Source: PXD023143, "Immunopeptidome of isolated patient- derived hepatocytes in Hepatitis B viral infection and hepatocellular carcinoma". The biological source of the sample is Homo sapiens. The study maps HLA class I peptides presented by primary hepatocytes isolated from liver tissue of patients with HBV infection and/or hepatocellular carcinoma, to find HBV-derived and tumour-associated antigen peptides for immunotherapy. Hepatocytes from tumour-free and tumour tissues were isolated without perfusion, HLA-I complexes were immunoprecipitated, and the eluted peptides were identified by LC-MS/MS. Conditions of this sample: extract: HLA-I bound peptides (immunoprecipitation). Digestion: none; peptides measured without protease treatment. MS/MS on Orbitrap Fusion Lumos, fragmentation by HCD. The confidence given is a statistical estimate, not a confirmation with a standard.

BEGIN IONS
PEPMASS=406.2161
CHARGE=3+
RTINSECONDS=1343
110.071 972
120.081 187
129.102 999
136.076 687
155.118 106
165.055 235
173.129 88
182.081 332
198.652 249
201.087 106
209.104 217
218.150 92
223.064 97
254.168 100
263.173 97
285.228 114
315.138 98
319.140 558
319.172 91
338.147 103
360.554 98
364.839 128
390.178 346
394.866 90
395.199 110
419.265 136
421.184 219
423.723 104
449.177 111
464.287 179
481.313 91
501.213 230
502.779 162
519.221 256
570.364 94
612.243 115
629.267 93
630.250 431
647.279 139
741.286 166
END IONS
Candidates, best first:
* KKLAEQEAHY | confident
Chemical formula: C54H85N15O17
Theoretical neutral mass: 1215.6248 Da
Precursor error: +1.4 ppm
Intensity explained: 64%
Precursor neutral mass: 1215.626 Da
Order not fixed by the main ion series: L3-E5
Interpreted peaks:
182.081: y1
319.140: y2
390.178: y3
519.221: y4
647.279: y5
129.102: b2^2
570.364: b5
501.213: y4-H2O
629.267: y5-H2O
630.250: y5-NH3
315.138: y5-H2O^2
201.087: internal AE
209.104: internal AH
338.147: internal EAH
110.071: immonium H
136.076: immonium Y